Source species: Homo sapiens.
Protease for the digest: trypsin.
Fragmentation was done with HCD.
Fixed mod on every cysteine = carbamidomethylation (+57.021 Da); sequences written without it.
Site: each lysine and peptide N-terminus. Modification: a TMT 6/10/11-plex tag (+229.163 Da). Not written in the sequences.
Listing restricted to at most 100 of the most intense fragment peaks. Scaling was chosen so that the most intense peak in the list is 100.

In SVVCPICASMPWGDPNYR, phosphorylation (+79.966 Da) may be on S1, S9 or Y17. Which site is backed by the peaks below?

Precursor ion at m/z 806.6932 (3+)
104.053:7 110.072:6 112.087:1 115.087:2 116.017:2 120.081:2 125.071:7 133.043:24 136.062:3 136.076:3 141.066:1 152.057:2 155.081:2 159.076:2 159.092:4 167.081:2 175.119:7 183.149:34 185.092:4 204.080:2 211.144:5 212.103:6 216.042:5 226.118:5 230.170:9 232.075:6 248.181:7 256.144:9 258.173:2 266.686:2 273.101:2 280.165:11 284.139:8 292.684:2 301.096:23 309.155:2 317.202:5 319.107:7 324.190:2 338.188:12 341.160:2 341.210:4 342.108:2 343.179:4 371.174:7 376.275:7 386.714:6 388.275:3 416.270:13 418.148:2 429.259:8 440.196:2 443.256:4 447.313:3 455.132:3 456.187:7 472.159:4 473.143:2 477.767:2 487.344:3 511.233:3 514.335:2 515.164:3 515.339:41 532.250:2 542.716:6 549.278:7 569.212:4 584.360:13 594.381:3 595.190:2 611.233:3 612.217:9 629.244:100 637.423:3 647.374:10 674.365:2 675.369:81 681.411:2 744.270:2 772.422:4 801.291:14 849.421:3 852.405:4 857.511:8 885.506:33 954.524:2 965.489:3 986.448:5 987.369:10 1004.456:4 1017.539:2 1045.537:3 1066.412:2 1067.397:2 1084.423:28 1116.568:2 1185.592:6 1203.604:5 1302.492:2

The modification is assigned to Y17: SVVCPICASMPWGDPNY(ph)R. y4 at 629.244, y6 at 801.291 and y8 at 1084.423: consistent with Y17, not with S9. Take b3 at 515.339, y4 at 629.244 and b4 at 675.369: this evidence fits Y17 and not S1.

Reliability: secure
What each peak is:
y4	629.244
b4	675.369
b3	515.339
internal PI-CO	183.149
b6	885.506
y8	1084.423
immonium C(cam)	133.043
internal CAS-H2O	301.096
y6	801.291
b2	416.270
a4	647.374
y7	987.369
y4-NH3	612.217
cleaved tag	230.170
internal PW-CO	256.144
a6	857.511
internal PW	284.139
immonium M	104.053
internal CPI	371.174
internal PWGD	456.187
y1	175.119
internal CAS	319.107
internal CA	232.075
b9-H2O	1185.592
internal PN	212.103
y8^2	542.716
b1	317.202
immonium Y(ph)	216.042
b9	1203.604
internal PI	211.144
b5	772.422
immonium W	159.092
a3	487.344
b7	1045.537
internal PNY(ph)	455.132
a2	388.275
y3-NH3	515.164
y4-H2O	611.233
immonium Y	136.076
b8	1116.568
y5	744.270
y2	418.148
internal PWG	341.160
y10	1302.492
y8-NH3	1067.397
internal CA-CO	204.080
internal AS	159.076
a7	1017.539
y8-H2O	1066.412
internal AS-H2O	141.066
immonium R-NH3	112.087